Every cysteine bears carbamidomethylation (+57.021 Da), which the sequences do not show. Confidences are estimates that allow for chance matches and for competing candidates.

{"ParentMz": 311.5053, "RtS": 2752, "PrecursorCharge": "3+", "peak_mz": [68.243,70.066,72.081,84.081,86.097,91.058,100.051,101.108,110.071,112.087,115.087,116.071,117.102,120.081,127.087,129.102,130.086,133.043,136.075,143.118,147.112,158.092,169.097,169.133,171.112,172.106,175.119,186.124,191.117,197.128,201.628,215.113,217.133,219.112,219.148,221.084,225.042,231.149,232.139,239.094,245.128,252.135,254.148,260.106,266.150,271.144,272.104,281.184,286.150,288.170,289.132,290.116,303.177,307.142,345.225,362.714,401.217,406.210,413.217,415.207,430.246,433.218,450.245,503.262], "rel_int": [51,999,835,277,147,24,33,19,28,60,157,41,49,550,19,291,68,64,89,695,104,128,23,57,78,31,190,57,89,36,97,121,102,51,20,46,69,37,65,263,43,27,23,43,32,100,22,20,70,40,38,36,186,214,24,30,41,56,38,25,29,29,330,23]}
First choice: GKPFPVCK - near certain, 99%
Mods: only the fixed ones
Precursor error: -1.0 ppm
Bonds covered: 5 of 7
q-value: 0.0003
Organism: Mus musculus
Precursor neutral mass: 931.494 Da
Residues the ladder does not order: G1-K2, P3-F4
Marked peaks:
70.07	P immonium
72.08	V immonium
84.08	K-NH3 immonium
101.11	K immonium
120.08	F immonium
129.10	y1-H2O
130.09	y1-NH3
133.04	C(cam) immonium
147.11	y1
169.10	b2-NH3
169.13	int. PV-CO
186.12	b2
197.13	int. PV
217.13	int. PF-CO
245.13	int. PF
252.14	y4++
260.11	int. VC
266.15	b3-NH3
289.13	y2-H2O
290.12	y2-NH3
307.14	y2
406.21	y3
413.22	b4-NH3
430.25	b4
503.26	y4

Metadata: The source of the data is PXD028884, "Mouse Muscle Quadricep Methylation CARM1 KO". The sample was sourced from Mus musculus. The protease here was trypsin. Instrument used: Q Exactive HF. Fragmentation used: HCD.